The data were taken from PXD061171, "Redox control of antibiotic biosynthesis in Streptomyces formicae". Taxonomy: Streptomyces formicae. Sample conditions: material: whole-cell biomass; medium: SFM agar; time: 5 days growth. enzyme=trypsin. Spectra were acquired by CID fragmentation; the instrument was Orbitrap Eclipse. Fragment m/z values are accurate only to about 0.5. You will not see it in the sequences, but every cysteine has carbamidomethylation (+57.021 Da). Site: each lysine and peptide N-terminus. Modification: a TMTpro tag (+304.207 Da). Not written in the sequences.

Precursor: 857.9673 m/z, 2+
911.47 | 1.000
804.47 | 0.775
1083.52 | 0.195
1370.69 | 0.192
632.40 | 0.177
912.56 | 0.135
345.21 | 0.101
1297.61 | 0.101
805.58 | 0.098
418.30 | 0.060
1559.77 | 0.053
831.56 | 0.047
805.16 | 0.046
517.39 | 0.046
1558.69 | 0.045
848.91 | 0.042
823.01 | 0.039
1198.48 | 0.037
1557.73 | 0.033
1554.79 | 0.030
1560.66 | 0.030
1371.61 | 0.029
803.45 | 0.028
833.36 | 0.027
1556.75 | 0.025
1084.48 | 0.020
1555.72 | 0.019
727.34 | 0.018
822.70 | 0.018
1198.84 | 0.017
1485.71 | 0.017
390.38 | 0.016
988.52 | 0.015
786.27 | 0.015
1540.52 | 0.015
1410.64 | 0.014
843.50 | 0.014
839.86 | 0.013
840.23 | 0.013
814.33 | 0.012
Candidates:
  LVDGDPSPAVDGLR [secure]
PTMs: only the fixed ones; Chemical formula: C68[13C]7H124N18[15N]2O25; Intensity explained: 81%; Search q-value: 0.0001; Protein: AAA+ ATPase domain-containing protein (KY5_5107c, A0A291QFB1); Location: 853-866; Protein's organism: Streptomyces formicae; Order taken from the database: G4-D5, P6-S7, P8-D11, G12-R14
Peak labels:
911.47: y9
804.47: b5
1083.52: y11
1370.69: b11
632.40: b3
912.56: y9 isotope
345.21: y3
1297.61: y13
418.30: b1
517.39: b2
848.91: prec-H2O^2+
1198.48: y12
1371.61: b11 isotope
1084.48: y11 isotope
988.52: b7